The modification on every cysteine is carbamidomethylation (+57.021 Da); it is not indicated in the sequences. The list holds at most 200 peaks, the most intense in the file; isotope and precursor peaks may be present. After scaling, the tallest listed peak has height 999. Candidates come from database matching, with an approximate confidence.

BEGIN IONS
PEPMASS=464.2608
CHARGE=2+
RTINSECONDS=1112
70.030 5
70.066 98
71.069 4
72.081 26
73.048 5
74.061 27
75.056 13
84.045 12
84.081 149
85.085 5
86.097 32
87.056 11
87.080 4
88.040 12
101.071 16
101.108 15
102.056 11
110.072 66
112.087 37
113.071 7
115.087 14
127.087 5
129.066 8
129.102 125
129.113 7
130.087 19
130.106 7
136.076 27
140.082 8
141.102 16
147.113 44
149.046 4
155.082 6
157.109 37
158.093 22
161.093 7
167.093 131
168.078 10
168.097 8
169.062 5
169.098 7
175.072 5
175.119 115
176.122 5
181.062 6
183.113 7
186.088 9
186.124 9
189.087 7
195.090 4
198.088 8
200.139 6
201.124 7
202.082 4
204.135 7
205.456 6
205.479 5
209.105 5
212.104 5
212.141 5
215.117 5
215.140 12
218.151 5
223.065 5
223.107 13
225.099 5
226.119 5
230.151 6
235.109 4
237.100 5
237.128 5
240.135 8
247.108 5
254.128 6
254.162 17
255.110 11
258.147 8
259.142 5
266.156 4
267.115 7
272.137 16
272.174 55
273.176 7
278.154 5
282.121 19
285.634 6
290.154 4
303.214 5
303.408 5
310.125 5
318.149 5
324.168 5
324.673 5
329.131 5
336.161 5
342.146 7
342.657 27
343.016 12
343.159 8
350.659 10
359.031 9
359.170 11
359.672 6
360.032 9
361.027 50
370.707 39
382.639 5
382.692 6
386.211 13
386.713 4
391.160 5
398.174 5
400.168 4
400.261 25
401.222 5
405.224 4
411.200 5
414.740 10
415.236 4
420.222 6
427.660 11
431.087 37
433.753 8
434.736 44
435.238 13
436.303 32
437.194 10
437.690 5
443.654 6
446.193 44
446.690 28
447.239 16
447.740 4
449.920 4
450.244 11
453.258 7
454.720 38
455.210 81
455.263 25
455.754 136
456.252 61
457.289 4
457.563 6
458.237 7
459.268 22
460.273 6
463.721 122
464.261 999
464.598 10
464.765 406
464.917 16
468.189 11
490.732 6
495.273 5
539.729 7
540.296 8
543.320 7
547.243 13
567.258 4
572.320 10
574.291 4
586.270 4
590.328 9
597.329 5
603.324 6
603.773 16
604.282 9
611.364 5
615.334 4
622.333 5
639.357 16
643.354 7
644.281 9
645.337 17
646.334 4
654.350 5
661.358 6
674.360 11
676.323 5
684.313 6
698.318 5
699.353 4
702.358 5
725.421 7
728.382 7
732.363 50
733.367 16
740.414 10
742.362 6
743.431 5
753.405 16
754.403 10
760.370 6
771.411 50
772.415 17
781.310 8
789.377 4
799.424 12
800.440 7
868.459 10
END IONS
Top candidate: RPAQSVNR
Reliability: 99%
Could also be: none found
PTMs: none
Theoretical neutral mass: 926.5046 Da
Backbone bonds with an ion: 7 of 7
Organism: Homo sapiens
Neutral mass: 926.507 Da
Order not shown by the fragments: none
Assigned peaks: 175.119: y1+ | 603.324: y5+ | 674.360: y6+ | 771.411: y7+ | 386.211: y7++ | 254.162: b2+ | 453.258: b4+ | 540.296: b5+ | 639.357: b6+ | 753.405: b7+ | 157.109: y1-H2O+ | 158.093: y1-NH3+ | 272.137: y2-NH3+ | 458.237: y4-NH3+ | 622.333: b6-NH3+ | 129.113: a1+ | 611.364: a6+ | 455.263: precursor-H2O++ | 455.754: precursor-NH3++ | 464.261: precursor++ | 70.066: immonium P | 72.081: immonium V | 84.045: immonium Q-NH3 | 87.056: immonium N | 101.071: immonium Q | 112.087: immonium R-NH3 | 71.069: immonium P M+1 | 176.122: y1+ M+1 | 386.713: y7++ M+1 | 456.252: precursor-NH3++ M+1 | 464.765: precursor++ M+1 | 754.403: b7+ M+1 | 772.415: y7+ M+1

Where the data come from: The sample originates from Homo sapiens. Proteolysis: trypsin. Peptides were fragmented with HCD and the spectra were recorded on Q Exactive HF.